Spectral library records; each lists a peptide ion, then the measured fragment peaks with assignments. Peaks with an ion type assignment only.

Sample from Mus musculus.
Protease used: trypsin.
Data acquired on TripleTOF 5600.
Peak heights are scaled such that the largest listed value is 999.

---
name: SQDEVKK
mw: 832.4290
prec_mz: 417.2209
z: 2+
mz: [147.113, 199.072, 216.094, 275.207, 331.119, 374.272, 408.700, 485.312, 503.315, 559.234, 601.314, 618.341, 729.376, 746.391, 833.434]
rel: [199, 150, 92, 210, 55, 107, 52, 64, 116, 42, 64, 735, 239, 64, 999]
annotation: ["y1", "b2-NH3", "b2", "y2", "b3", "y3", "prec-NH3^2", "y4-H2O", "y4", "b5", "y5-NH3", "y5", "y6-NH3", "y6", "prec"]
Match probability: 0.99

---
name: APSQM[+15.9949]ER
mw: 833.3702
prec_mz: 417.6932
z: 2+
mz: [141.100, 158.090, 169.100, 175.120, 286.151, 287.141, 304.161, 324.642, 451.197, 562.230, 579.253, 666.297, 763.338]
rel: [215, 123, 201, 310, 218, 123, 249, 154, 240, 123, 434, 999, 964]
annotation: ["a2", "y1-NH3", "b2", "y1", "y2-H2O", "y2-NH3", "y2", "y5-H2O^2", "y3", "y4-NH3", "y4", "y5", "y6"]
Match probability: 0.99

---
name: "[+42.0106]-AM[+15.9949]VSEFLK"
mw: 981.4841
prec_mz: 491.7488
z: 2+
mz: [217.080, 261.090, 360.153, 364.153, 407.269, 536.299, 623.339, 705.374, 722.413, 869.454]
rel: [210, 748, 149, 280, 140, 188, 497, 70, 999, 175]
annotation: ["int(SE)", "b2", "b3", "int(SEF)", "y3", "y4", "y5", "y6-NH3", "y6", "y7"]
Match probability: 0.99

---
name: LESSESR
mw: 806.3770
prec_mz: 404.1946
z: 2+
mz: [175.121, 215.137, 243.134, 245.125, 262.150, 478.222, 547.247, 565.251, 676.279, 694.308]
rel: [240, 400, 157, 103, 279, 157, 59, 999, 118, 255]
annotation: ["y1", "a2", "b2", "y2-NH3", "y2", "y4", "y5-H2O", "y5", "y6-H2O", "y6"]
Match probability: 0.99

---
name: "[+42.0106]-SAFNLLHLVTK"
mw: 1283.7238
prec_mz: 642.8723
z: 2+
mz: [110.073, 120.080, 147.110, 219.113, 347.225, 460.315, 462.197, 575.281, 597.373, 633.852, 710.449, 823.545, 825.437, 938.498, 1037.584, 1084.656, 1138.604, 1284.736]
rel: [41, 166, 41, 51, 83, 82, 41, 134, 67, 54, 146, 64, 61, 102, 133, 71, 23, 999]
annotation: ["imm H", "imm F", "y1", "int(AF)", "y3", "y4", "b4", "b5", "y5", "prec-H2O^2", "y6", "y7", "b7", "b8", "b9", "y9", "b10", "prec"]
Match probability: 0.99